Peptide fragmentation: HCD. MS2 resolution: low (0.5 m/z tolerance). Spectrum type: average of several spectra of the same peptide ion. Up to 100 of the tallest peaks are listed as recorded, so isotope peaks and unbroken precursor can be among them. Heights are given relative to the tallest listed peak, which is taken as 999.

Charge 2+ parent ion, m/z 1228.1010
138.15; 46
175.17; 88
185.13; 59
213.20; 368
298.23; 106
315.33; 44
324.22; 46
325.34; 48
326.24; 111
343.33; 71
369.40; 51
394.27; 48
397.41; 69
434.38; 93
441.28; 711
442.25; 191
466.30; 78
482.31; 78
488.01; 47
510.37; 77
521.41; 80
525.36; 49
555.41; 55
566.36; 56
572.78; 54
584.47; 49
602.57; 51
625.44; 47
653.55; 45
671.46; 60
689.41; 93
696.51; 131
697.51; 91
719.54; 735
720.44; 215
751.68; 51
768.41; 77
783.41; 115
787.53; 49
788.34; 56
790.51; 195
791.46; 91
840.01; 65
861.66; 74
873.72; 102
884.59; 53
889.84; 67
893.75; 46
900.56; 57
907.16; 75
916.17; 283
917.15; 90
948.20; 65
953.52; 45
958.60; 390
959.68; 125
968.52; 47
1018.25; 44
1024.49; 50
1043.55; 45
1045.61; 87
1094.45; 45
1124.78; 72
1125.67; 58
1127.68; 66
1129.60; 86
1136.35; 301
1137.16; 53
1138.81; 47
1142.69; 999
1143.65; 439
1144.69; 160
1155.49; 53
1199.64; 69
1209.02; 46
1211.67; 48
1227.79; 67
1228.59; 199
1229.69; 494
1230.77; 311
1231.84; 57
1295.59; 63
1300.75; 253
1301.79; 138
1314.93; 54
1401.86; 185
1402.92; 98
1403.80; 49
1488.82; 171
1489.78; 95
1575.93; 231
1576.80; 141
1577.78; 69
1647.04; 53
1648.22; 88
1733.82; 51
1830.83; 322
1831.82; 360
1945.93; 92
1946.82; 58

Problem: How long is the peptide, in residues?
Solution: Number of residues: 26.

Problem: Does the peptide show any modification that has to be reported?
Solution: None to report.

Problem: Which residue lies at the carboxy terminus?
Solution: Arginine, written R.

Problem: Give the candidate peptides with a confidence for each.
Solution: ALPDIDPSASSTASPSPAAPTSTSAR
Estimated probability: 0.99

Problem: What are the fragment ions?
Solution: y1 at 175.17, y4 at 434.38, y5 at 521.41, y7 at 719.54, y8 at 790.51, y9 at 861.66, y10 at 958.60, y11 at 1045.61, y12 at 1142.69, y14 at 1300.75, y15 at 1401.86, y16 at 1488.82, y17 at 1575.93, y18 at 1647.04, y19 at 1733.82, y20 at 1830.83, y20^2+ at 916.17, y21 at 1945.93, y24^2+ at 1136.35, b2 at 185.13, b4 at 397.41, b5 at 510.37, b6 at 625.44, y3-H2O at 315.33, y13-H2O at 1211.67, a4 at 369.40, a5 at 482.31, a12 at 1127.68, y7 M+1 at 720.44, y10 M+1 at 959.68, y12 M+1 at 1143.65, y14 M+1 at 1301.79, y15 M+1 at 1402.92, y16 M+1 at 1489.78, y20 M+1 at 1831.82, y21 M+1 at 1946.82

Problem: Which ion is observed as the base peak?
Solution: That's y12 at m/z 1142.69, in other words the last 12 residues (PSPAAPTSTSAR), charge 1+.

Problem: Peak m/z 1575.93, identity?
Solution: The annotation at m/z 1575.93 is y17, which stands for the last 17 residues (SSTASPSPAAPTSTSAR), charge 1+.

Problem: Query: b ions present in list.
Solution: b2, b4, b5 and b6.